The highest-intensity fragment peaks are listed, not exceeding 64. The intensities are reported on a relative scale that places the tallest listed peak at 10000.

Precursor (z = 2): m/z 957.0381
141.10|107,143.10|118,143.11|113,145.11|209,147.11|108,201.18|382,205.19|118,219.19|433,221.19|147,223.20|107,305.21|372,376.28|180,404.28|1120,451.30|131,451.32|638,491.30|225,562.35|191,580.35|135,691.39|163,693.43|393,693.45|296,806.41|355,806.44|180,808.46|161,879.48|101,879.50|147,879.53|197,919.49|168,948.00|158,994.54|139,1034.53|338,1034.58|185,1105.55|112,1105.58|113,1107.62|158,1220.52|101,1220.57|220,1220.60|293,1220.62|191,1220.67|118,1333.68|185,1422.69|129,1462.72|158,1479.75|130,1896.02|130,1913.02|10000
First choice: (itraq8)-VSAEDLDADLEK(itraq8)
P(correct): 99%
Next best: none in contention
Modified residues: an iTRAQ 8-plex tag on the N-terminus and an iTRAQ 8-plex tag on K12 | Calculated monoisotopic mass: 1912.0251 Da | Precursor mass error: +19.1 ppm | Intensity explained: 27% | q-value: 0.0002 | Observed mass: 1912.062 Da | Order not shown by the fragments: S2-A3
Ions assigned:
451.32 y1+
693.45 y3+
808.46 y4+
879.50 y5+
994.54 y6+
1107.62 y7+
404.28 b1+
562.35 b3+
691.39 b4+
806.41 b5+
919.49 b6+
1034.53 b7+
1105.58 b8+
1220.60 b9+
1333.68 b10+
1462.72 b11+
376.28 a1+
948.00 prec-H2O++
305.21 cleaved tag

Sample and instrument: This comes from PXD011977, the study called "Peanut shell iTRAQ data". Biological source: Arachis hypogaea. Experimental condition: run type: fraction series; material: shell; extract: high-pH reversed-phase peptide fraction; itraq channels: mixed treatment conditions. Proteolysis: trypsin. Instrument used: TripleTOF 5600.